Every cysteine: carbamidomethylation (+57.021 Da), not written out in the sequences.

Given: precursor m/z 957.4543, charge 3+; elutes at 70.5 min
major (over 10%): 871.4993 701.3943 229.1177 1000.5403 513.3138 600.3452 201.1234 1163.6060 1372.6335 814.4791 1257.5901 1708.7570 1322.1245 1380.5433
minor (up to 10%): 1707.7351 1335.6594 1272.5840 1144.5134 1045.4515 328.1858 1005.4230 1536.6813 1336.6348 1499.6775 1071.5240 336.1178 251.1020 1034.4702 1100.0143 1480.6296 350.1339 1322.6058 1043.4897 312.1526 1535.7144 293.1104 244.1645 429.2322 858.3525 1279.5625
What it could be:
* VEVTEDIREWDYGDYEGITSPQIR (confident, 99%)
Modifications: none
Elemental formula: C126H188N32O45
Error: +0.2 ppm
Share of listed intensity explained: 79%
Bond coverage: 14 of 23
From protein: Phosphoglycerate mutase family protein (SMACR_06797, A0A8S8ZLH6)
Residues: 102-125
Stretches of unproven order: V1-E2, E5-E9, G13-D14, P21-R24
Peak assignments: 201.1234 (a2) | 229.1177 (b2) | 293.1104 (internal YE) | 328.1858 (b3) | 336.1178 (internal DYG) | 350.1339 (internal YEG) | 429.2322 (b4) | 513.3138 (y4) | 600.3452 (y5) | 701.3943 (y6) | 814.4791 (y7) | 871.4993 (y8) | 1000.5403 (y9) | 1034.4702 (y17-NH3(2+)) | 1071.5240 (b9) | 1163.6060 (y10) | 1257.5901 (b10) | 1335.6594 (y12) | 1372.6335 (b11) | 1535.7144 (b12) | 1707.7351 (b14)

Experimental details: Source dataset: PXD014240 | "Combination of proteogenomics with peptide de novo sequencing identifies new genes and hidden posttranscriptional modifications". The sample was obtained from Sordaria macrospora. Experimental condition: strain: R19027 (wild type); genotype: wild type; genome: PRJNA391581; material: mycelium; time: 7 days; medium: BMM liquid medium; method: trypsin digestion, pH 8. Protease: trypsin.